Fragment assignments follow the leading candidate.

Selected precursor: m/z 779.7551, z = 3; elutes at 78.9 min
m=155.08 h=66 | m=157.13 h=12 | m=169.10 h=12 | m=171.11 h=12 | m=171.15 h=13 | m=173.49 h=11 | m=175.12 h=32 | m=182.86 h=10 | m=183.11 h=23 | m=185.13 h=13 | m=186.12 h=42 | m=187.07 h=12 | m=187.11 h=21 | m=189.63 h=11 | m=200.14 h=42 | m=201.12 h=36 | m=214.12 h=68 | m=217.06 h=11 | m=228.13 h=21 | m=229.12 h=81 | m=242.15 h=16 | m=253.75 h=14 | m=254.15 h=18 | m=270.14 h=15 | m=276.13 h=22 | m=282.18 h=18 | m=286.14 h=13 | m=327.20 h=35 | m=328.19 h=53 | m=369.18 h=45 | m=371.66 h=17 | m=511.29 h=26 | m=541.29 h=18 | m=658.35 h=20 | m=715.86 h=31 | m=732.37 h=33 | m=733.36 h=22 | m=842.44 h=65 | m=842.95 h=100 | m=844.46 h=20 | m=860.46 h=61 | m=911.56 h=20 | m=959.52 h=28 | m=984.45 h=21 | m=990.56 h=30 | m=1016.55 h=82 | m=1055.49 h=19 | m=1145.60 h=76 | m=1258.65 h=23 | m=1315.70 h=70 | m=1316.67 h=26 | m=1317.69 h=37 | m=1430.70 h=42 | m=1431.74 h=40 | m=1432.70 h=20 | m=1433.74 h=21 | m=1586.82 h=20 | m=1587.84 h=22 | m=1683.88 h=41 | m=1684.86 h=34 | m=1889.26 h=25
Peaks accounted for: 155.08 -> int(PG); 171.11 -> int(GL); 175.12 -> y_1; 186.12 -> int(VN-CO); 187.07 -> int(EG); 200.14 -> int(NI-CO); 201.12 -> a_2; 214.12 -> int(VN); 228.13 -> int(NI); 229.12 -> b_2; 254.15 -> int(PGV); 286.14 -> int(DGL); 327.20 -> int(VNI); 328.19 -> b_3; 369.18 -> int(PGVD); 541.29 -> b_5; 658.35 -> y_11++; 715.86 -> y_12++; 732.37 -> y_5; 842.44 -> y_15++; 842.95 -> y_15++ isotope; 860.46 -> y_6; 959.52 -> y_7; 1016.55 -> y_8; 1145.60 -> y_9; 1258.65 -> y_10; 1315.70 -> y_11; 1430.70 -> y_12; 1586.82 -> y_14; 1587.84 -> y_14 isotope; 1683.88 -> y_15
Putative peptide: IDVVNIPGVDGLEGVKWELER (near certain, 99%)
Calculated monoisotopic mass: 2336.2376 Da; Precursor mass error: +2.5 ppm; Intensity explained: 69%; Backbone bonds with an ion: 14 of 20; From protein: dihydroxy-acid dehydratase (MMYC01_200388, A0A175WHF6); Protein positions: 509-529; Precursor neutral mass: 2336.243 Da

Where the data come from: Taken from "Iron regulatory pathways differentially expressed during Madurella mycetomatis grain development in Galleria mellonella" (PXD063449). Organism: Madurella mycetomatis. Sample details: strain: MM55; material: mycelia; treatment: iron limitation; time: 7 days; medium: iron-deplete yeast nitrogen base with glucose and glutamine, pH 6.5; extract: SDS lysate, FASP tryptic digest. Protease: trypsin. Peptides were fragmented with HCD and the spectra were recorded on Q Exactive.